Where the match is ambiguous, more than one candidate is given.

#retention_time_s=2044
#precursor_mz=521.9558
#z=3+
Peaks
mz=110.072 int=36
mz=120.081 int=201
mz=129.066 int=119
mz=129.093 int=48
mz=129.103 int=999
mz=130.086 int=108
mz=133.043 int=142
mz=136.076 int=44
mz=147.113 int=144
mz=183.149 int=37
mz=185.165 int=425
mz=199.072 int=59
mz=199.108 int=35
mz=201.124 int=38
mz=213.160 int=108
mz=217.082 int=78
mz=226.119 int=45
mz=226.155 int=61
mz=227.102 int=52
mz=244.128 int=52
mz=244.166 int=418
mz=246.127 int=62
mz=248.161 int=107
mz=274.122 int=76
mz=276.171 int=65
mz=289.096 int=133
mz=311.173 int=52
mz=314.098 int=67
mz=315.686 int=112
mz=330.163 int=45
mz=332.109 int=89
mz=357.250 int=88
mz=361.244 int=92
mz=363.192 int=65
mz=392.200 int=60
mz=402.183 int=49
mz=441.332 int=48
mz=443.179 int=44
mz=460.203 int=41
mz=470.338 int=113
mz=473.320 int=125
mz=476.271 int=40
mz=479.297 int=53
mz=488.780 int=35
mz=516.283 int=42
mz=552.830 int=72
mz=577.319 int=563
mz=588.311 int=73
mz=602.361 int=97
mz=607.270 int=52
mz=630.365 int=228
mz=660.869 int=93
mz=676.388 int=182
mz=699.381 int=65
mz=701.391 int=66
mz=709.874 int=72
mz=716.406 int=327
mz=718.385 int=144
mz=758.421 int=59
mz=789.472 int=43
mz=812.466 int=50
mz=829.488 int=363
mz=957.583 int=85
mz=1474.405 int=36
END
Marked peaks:
120.081 → Imm-F
129.103 → y1-H2O
130.086 → y1-NH3
147.113 → y1
226.119 → b2-H2O
227.102 → b2-NH3
244.128 → b2
314.098 → int DTD-H2O
332.109 → int DTD
443.179 → b4-NH3
460.203 → b4
473.320 → y4
479.297 → y8 2+
516.283 → precursor-NH3 3+
552.830 → y9 2+
602.361 → y5
607.270 → b5
660.869 → y11 2+
699.381 → y6-NH3
709.874 → y12-NH3 2+
716.406 → y6
718.385 → y12 2+
812.466 → y7-NH3
829.488 → y7
957.583 → y8
Peptide: KDTDFKLNELRGK
ID confidence: 99%
Modified residues: none | Chemical formula: C68H114N20O22 | Calculated monoisotopic mass: 1562.8417 Da | Intensity explained: 46% | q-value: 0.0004 | Neutral mass: 1562.846 Da

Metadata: The sample comes from Bos taurus. The digest was prepared with trypsin. The spectra come from Q Exactive, and fragmentation was by HCD.